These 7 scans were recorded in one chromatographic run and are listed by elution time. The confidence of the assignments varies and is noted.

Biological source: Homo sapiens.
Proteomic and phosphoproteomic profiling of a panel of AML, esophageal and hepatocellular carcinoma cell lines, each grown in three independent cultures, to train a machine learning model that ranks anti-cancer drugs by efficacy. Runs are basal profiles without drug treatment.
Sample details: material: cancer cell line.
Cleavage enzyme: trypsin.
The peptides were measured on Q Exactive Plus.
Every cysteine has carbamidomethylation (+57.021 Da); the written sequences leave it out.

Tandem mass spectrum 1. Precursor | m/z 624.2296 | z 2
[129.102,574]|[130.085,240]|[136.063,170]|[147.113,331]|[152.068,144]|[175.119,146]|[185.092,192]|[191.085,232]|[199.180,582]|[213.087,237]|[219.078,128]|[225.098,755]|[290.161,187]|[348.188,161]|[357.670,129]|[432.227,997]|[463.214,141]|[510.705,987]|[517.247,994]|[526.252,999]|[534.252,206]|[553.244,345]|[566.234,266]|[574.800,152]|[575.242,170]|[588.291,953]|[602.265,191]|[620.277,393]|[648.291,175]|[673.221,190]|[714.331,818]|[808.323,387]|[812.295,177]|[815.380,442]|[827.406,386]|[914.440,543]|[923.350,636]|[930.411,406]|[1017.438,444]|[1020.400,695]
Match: HSLS(ph)GSS(ph)PGMK
Assignment confidence: 55%
Next best: HSLS(ph)GS(ph)SPGMK (prob. 15%); HSLSGS(ph)S(ph)PGMK (prob. 15%); MSDTGS(ph)PGMQR as its M+1 isotope (prob. 15%)
Neutral mass: 1246.445 Da
Fragment ions for the leading candidate:
[129.102,574] y1-H2O+|[130.085,240] y1-NH3+|[136.063,170] none|[147.113,331] y1+|[152.068,144] none|[175.119,146] none|[185.092,192] none|[191.085,232] none|[199.180,582] none|[213.087,237] none|[219.078,128] none|[225.098,755] b2+|[290.161,187] none|[348.188,161] none|[357.670,129] none|[432.227,997] y4+|[463.214,141] none|[510.705,987] none|[517.247,994] none|[526.252,999] none|[534.252,206] none|[553.244,345] none|[566.234,266] none|[574.800,152] none|[575.242,170] parent-H3PO4++|[588.291,953] y6-H3PO4+|[602.265,191] none|[620.277,393] none|[648.291,175] none|[673.221,190] none|[714.331,818] none|[808.323,387] none|[812.295,177] y8-H3PO4+|[815.380,442] none|[827.406,386] none|[914.440,543] none|[923.350,636] none|[930.411,406] none|[1017.438,444] none|[1020.400,695] none

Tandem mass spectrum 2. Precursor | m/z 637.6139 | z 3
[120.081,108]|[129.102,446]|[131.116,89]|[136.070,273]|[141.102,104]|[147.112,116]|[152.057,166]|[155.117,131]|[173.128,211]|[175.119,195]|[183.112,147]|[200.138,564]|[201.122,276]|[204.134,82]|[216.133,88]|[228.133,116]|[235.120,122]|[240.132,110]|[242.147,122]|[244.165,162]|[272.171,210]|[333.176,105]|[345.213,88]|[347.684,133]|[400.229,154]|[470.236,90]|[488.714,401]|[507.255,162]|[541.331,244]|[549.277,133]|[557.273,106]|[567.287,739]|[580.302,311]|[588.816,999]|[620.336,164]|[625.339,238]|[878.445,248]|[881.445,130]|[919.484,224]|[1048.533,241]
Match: NLTEQNS(ph)YSNIPHEGK
Assignment confidence: 80%
Next best: NLT(ph)EQNSYSNIPHEGK (prob. 10%); NLTEQNSY(ph)SNIPHEGK (prob. 5%)
The fragments leave the site open.
Neutral mass: 1909.820 Da
Fragment ions for the leading candidate:
[120.081,108] none|[129.102,446] y1-H2O+|[131.116,89] none|[136.070,273] none|[141.102,104] none|[147.112,116] y1+|[152.057,166] none|[155.117,131] none|[173.128,211] none|[175.119,195] none|[183.112,147] none|[200.138,564] a2+|[201.122,276] none|[204.134,82] y2+|[216.133,88] none|[228.133,116] b2+|[235.120,122] none|[240.132,110] none|[242.147,122] none|[244.165,162] none|[272.171,210] none|[333.176,105] y3+|[345.213,88] none|[347.684,133] none|[400.229,154] none|[470.236,90] y4+|[488.714,401] none|[507.255,162] none|[541.331,244] none|[549.277,133] y5-H2O+|[557.273,106] y10-H3PO4++|[567.287,739] y5+|[580.302,311] none|[588.816,999] none|[620.336,164] none|[625.339,238] none|[878.445,248] none|[881.445,130] y8+|[919.484,224] none|[1048.533,241] none

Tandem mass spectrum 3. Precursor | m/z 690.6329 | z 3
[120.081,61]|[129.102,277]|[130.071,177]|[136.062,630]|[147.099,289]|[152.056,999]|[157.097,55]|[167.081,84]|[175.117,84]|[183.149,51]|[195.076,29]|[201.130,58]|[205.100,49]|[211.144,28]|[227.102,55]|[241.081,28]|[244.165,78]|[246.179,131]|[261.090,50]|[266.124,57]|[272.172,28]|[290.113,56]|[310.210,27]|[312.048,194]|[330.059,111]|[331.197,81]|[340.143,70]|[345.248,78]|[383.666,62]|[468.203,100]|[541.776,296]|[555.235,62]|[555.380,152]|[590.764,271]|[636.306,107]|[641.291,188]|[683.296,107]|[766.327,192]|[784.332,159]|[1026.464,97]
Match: AMHQSQTMEGCSS(ph)PIVVK
Assignment confidence: 75%
Next best: AMHQSQTMEGCS(ph)SPIVVK (prob. 25%)
The fragments leave the site open.
Neutral mass: 2068.877 Da
Fragment ions for the leading candidate:
[120.081,61] none|[129.102,277] y1-H2O+|[130.071,177] none|[136.062,630] none|[147.099,289] none|[152.056,999] none|[157.097,55] none|[167.081,84] none|[175.117,84] none|[183.149,51] none|[195.076,29] none|[201.130,58] none|[205.100,49] none|[211.144,28] none|[227.102,55] none|[241.081,28] none|[244.165,78] none|[246.179,131] y2+|[261.090,50] none|[266.124,57] none|[272.172,28] none|[290.113,56] none|[310.210,27] int PIV|[312.048,194] none|[330.059,111] none|[331.197,81] none|[340.143,70] b3+|[345.248,78] y3+|[383.666,62] b7-H2O++|[468.203,100] b4+|[541.776,296] none|[555.235,62] b5+|[555.380,152] y5+|[590.764,271] none|[636.306,107] none|[641.291,188] none|[683.296,107] b6+|[766.327,192] b7-H2O+|[784.332,159] b7+|[1026.464,97] y9+

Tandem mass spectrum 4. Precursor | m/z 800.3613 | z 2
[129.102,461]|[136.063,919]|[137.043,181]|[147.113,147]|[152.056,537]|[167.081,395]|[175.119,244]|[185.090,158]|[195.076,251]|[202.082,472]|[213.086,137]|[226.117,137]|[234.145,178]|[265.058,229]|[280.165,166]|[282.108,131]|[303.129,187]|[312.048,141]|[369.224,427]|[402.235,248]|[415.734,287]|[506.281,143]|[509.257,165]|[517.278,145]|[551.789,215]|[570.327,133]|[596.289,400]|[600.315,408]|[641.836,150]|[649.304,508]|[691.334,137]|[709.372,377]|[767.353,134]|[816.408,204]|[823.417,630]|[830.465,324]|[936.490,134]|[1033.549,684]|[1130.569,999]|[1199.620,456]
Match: SNTPS(ph)PLNLSSTSSK
Assignment confidence: 90%
Next best: none
Elemental formula: C62H107N18O29P
Share of listed intensity explained: 47%
Neutral mass: 1598.708 Da
Fragment ions:
[129.102,461] y1-H2O+|[136.063,919] none|[137.043,181] none|[147.113,147] y1+|[152.056,537] none|[167.081,395] none|[175.119,244] none|[185.090,158] none|[195.076,251] none|[202.082,472] b2+|[213.086,137] none|[226.117,137] none|[234.145,178] y2+|[265.058,229] int PS(ph)|[280.165,166] none|[282.108,131] none|[303.129,187] b3+|[312.048,141] none|[369.224,427] none|[402.235,248] none|[415.734,287] none|[506.281,143] none|[509.257,165] y5+|[517.278,145] y10++|[551.789,215] y11-H3PO4++|[570.327,133] none|[596.289,400] y6+|[600.315,408] y12-H3PO4++|[641.836,150] none|[649.304,508] y12++|[691.334,137] none|[709.372,377] y7+|[767.353,134] none|[816.408,204] none|[823.417,630] y8+|[830.465,324] none|[936.490,134] y9+|[1033.549,684] y10+|[1130.569,999] none|[1199.620,456] y12-H3PO4+

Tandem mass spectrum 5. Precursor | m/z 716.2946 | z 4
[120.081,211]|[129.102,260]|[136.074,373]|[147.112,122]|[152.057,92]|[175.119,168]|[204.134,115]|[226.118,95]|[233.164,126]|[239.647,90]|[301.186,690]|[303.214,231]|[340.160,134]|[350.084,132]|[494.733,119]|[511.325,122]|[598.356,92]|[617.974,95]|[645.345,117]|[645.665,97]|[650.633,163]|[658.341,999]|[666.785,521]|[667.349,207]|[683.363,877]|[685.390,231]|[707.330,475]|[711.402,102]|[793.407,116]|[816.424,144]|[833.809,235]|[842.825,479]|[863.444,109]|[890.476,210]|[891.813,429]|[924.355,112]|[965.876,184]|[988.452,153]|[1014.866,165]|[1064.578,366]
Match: GRLDS(ph)SEMDHSENEDYTMSSPLPGK
Assignment confidence: 35%
Next best: GRLDSS(ph)EMDHSENEDYTMSSPLPGK (prob. 30%); GRLDSSEMDHS(ph)ENEDYTMSSPLPGK (prob. 20%)
The fragments leave the site open.
Neutral mass: 2861.149 Da
Fragment ions for the leading candidate:
[120.081,211] none|[129.102,260] y1-H2O+|[136.074,373] imm(Y)|[147.112,122] y1+|[152.057,92] none|[175.119,168] none|[204.134,115] y2+|[226.118,95] none|[233.164,126] none|[239.647,90] none|[301.186,690] y3+|[303.214,231] none|[340.160,134] none|[350.084,132] none|[494.733,119] none|[511.325,122] y5+|[598.356,92] y6+|[617.974,95] none|[645.345,117] none|[645.665,97] none|[650.633,163] none|[658.341,999] none|[666.785,521] none|[667.349,207] none|[683.363,877] none|[685.390,231] y7+|[707.330,475] none|[711.402,102] none|[793.407,116] none|[816.424,144] y8+|[833.809,235] none|[842.825,479] b15-H3PO4++|[863.444,109] none|[890.476,210] none|[891.813,429] b15++|[924.355,112] b16-H3PO4++|[965.876,184] none|[988.452,153] none|[1014.866,165] b17-H2O++|[1064.578,366] none

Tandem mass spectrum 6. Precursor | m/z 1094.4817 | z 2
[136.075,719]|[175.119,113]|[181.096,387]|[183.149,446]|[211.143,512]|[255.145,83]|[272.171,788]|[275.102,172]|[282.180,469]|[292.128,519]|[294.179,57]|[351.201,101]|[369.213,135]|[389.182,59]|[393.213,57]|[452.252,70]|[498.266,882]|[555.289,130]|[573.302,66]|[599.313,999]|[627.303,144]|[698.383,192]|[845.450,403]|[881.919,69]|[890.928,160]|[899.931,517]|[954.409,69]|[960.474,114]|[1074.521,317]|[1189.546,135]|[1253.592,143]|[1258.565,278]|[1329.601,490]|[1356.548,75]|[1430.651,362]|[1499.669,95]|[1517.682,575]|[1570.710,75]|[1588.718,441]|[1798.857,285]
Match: YQPLASTAS(ph)DNDFVTPEPR
Assignment confidence: 99%
Next best: none
Elemental formula: C92H139N24O36P
Share of listed intensity explained: 88%
Neutral mass: 2186.949 Da
Fragment ions:
[136.075,719] imm(Y)|[175.119,113] y1+|[181.096,387] none|[183.149,446] int PL-CO|[211.143,512] int PL|[255.145,83] y2-NH3+|[272.171,788] y2+|[275.102,172] b2-NH3+|[282.180,469] int PLA|[292.128,519] b2+|[294.179,57] none|[351.201,101] none|[369.213,135] int PLAS|[389.182,59] b3+|[393.213,57] none|[452.252,70] none|[498.266,882] y4+|[555.289,130] b5-H2O+|[573.302,66] b5+|[599.313,999] y5+|[627.303,144] none|[698.383,192] y6+|[845.450,403] y7+|[881.919,69] none|[890.928,160] none|[899.931,517] y17-H3PO4++|[954.409,69] none|[960.474,114] y8+|[1074.521,317] y9+|[1189.546,135] y10+|[1253.592,143] none|[1258.565,278] y11-H3PO4+|[1329.601,490] y12-H3PO4+|[1356.548,75] y11+|[1430.651,362] y13-H3PO4+|[1499.669,95] none|[1517.682,575] y14-H3PO4+|[1570.710,75] none|[1588.718,441] y15-H3PO4+|[1798.857,285] y17-H3PO4+

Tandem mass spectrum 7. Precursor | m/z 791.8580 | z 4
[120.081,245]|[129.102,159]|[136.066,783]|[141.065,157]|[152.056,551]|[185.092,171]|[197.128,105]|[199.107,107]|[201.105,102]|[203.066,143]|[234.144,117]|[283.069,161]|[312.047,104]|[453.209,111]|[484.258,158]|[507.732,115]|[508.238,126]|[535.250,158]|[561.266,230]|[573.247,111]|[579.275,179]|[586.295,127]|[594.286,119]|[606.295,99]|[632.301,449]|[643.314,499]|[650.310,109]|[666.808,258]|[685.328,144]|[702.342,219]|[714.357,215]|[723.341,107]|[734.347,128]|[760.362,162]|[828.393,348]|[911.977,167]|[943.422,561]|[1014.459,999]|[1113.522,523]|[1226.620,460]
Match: TT(ph)PPEAAQNGQS(ph)PMAALILVADNAGGSHASK
Assignment confidence: 80%
Next best: T(ph)TPPEAAQNGQS(ph)PMAALILVADNAGGSHASK (prob. 10%)
The fragments leave the site open.
Neutral mass: 3163.403 Da
Fragment ions for the leading candidate:
[120.081,245] none|[129.102,159] y1-H2O+|[136.066,783] none|[141.065,157] none|[152.056,551] none|[185.092,171] b2-H3PO4+|[197.128,105] none|[199.107,107] none|[201.105,102] none|[203.066,143] none|[234.144,117] y2+|[283.069,161] b2+|[312.047,104] none|[453.209,111] none|[484.258,158] int PMAAL|[507.732,115] y11++|[508.238,126] b5-H3PO4+|[535.250,158] none|[561.266,230] none|[573.247,111] none|[579.275,179] b6-H3PO4+|[586.295,127] y6+|[594.286,119] int PPEAAQ|[606.295,99] none|[632.301,449] none|[643.314,499] y7+|[650.310,109] b7-H3PO4+|[666.808,258] none|[685.328,144] none|[702.342,219] none|[714.357,215] y8+|[723.341,107] none|[734.347,128] none|[760.362,162] none|[828.393,348] y9+|[911.977,167] y19++|[943.422,561] y10+|[1014.459,999] y11+|[1113.522,523] y12+|[1226.620,460] y13+